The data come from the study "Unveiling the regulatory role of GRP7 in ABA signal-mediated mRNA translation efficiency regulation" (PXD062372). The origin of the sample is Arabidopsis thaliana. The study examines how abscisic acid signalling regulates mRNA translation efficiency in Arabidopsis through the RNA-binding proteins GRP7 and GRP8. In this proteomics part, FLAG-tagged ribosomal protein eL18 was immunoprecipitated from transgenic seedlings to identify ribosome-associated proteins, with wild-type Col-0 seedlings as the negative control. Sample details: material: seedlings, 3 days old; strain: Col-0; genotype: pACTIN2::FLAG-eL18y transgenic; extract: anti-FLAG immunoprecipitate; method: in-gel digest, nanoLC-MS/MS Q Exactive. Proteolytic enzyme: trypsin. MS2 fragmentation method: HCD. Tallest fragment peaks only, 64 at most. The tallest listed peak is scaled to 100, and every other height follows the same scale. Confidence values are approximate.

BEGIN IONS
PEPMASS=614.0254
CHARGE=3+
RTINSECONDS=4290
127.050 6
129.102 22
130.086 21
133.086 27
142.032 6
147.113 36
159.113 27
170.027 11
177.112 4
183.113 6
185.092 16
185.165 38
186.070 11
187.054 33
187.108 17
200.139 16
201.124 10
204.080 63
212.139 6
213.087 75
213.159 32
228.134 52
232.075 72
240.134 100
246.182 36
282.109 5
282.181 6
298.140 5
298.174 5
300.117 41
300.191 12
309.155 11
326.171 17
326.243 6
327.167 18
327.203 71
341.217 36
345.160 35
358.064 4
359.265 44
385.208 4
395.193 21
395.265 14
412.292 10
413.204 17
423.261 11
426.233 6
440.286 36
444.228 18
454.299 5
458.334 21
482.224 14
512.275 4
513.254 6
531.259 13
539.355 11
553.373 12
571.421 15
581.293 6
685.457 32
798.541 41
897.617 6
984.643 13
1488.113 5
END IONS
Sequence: GC(pam)IVSPDLSVLNLVIVK [75%]
Precursor neutral mass: 1839.054 Da
Annotation: 129.102 (y1-H2O) | 130.086 (y1-NH3) | 147.113 (y1) | 204.080 (a2) | 232.075 (b2) | 246.182 (y2) | 282.109 (internal SPD-H2O) | 282.181 (internal IVS-H2O) | 300.117 (internal SPD) | 300.191 (internal IVS) | 326.171 (internal PDL) | 326.243 (internal LVI) | 327.203 (internal VLN) | 341.217 (internal LNL) | 345.160 (b3) | 359.265 (y3) | 413.204 (internal SPDL) | 440.286 (internal VLNL) | 444.228 (b4) | 458.334 (y4) | 512.275 (internal PDLSV) | 513.254 (b5-H2O) | 531.259 (b5) | 571.421 (y5) | 685.457 (y6) | 798.541 (y7) | 897.617 (y8) | 984.643 (y9)